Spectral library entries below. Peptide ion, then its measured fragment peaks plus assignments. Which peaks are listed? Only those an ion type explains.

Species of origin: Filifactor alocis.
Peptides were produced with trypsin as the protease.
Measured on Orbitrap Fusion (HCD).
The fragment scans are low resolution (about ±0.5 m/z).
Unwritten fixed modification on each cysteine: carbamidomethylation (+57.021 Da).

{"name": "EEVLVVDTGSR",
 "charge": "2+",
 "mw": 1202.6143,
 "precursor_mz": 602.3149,
 "peaks": [[231.1,18,"a2"],[241.1,13,"b2-H2O"],[259.0,33,"b2"],[340.1,19,"b3-H2O"],[358.1,33,"b3"],[420.2,37,"y4"],[421.2,7,"y4 M+1"],[453.1,30,"b4-H2O"],[471.1,17,"b4"],[472.1,7,"b4 M+1"],[535.2,35,"y5"],[536.1,16,"y5 M+1"],[552.2,8,"b5-H2O"],[570.4,28,"b5"],[634.3,100,"y6"],[635.3,21,"y6 M+1"],[733.3,60,"y7"],[734.3,18,"y7 M+1"],[828.4,7,"y8-H2O"],[846.3,53,"y8"],[847.3,24,"y8 M+1"],[945.5,15,"y9"]]}
Chance of being right: 0.99

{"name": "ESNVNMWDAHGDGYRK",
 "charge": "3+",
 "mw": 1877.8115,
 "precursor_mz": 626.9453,
 "peaks": [[159.0,9,"imm(W)"],[199.0,9,"b2-H2O"],[331.1,9,"b3"],[402.2,11,"a4 or y10+++"],[416.7,9,"y7++"],[445.8,7,"y11+++"],[452.2,23,"y8++"],[509.8,26,"y9++"],[602.9,100,"y10++"],[638.2,7,"y5"],[659.4,8,"y11-H2O++"],[668.4,49,"y11++"],[695.3,39,"y6"],[696.2,8,"y6 M+1"],[725.4,93,"y12++"],[775.0,31,"y13++"],[832.3,32,"y7"],[875.5,9,"y15++"],[903.3,19,"y8"],[904.3,11,"y8 M+1"],[1018.4,23,"y9"],[1019.6,11,"y9 M+1"],[1204.3,12,"y10"],[1205.3,10,"y10 M+1"]]}
Chance of being right: 0.99

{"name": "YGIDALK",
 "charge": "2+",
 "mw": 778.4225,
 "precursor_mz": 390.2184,
 "peaks": [[147.0,65,"y1"],[193.1,14,"a2"],[221.0,14,"b2"],[260.1,29,"y2"],[331.2,33,"y3"],[446.2,40,"y4"],[447.2,6,"y4 M+1"],[559.4,23,"y5"],[560.3,7,"y5 M+1"],[598.3,3,"y6-H2O"],[616.3,100,"y6"],[617.3,33,"y6 M+1"]]}
Chance of being right: 0.99

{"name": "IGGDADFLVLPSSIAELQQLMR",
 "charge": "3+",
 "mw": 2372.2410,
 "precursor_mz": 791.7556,
 "peaks": [[175.0,10,"y1"],[306.2,18,"y2"],[343.0,8,"b4"],[529.2,15,"b6"],[547.2,12,"y4"],[675.3,27,"y5"],[686.8,20,"y12++"],[743.3,11,"y13++"],[772.4,9,"b8-NH3"],[788.6,29,"y6"],[888.4,45,"b9"],[889.3,10,"b9 M+1"],[917.5,38,"y7"],[918.4,24,"y7 M+1"],[988.5,100,"y8"],[989.4,40,"y8 M+1"],[1101.7,7,"y9"],[1372.7,29,"y12"]]}
Chance of being right: 0.99

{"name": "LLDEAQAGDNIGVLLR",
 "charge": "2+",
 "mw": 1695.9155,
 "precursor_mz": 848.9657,
 "peaks": [[175.1,11,"y1"],[199.2,24,"a2"],[227.0,14,"b2"],[288.2,10,"y2"],[342.2,24,"b3"],[401.2,19,"y3"],[471.2,11,"b4"],[500.3,6,"y4"],[514.2,11,"a5 or y10++"],[542.3,9,"b5"],[557.4,30,"y5"],[558.5,10,"y5 M+1"],[670.3,18,"y6 or b6"],[784.4,23,"y7"],[840.2,9,"p-H2O++"],[899.4,14,"y8"],[956.5,100,"y9"],[957.5,47,"y9 M+1"],[1010.4,10,"b10-NH3 or y10-NH3"],[1027.4,93,"y10"],[1028.5,39,"y10 M+1"],[1138.5,17,"y11-NH3"],[1155.5,62,"y11"],[1156.5,20,"y11 M+1"],[1226.6,30,"y12"],[1227.5,16,"y12 M+1"],[1355.6,8,"y13"],[1470.6,24,"y14"],[1471.6,9,"y14 M+1"]]}
Chance of being right: 0.99

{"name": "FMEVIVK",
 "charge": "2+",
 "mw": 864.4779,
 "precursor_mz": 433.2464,
 "peaks": [[147.1,74,"y1"],[229.1,51,"y2-NH3"],[246.1,100,"y2"],[251.1,82,"a2"],[261.0,17,"b2-H2O"],[279.0,20,"b2"],[359.5,60,"y3"],[458.4,53,"y4"],[587.2,83,"y5"],[718.4,66,"y6"]]}
Chance of being right: 0.98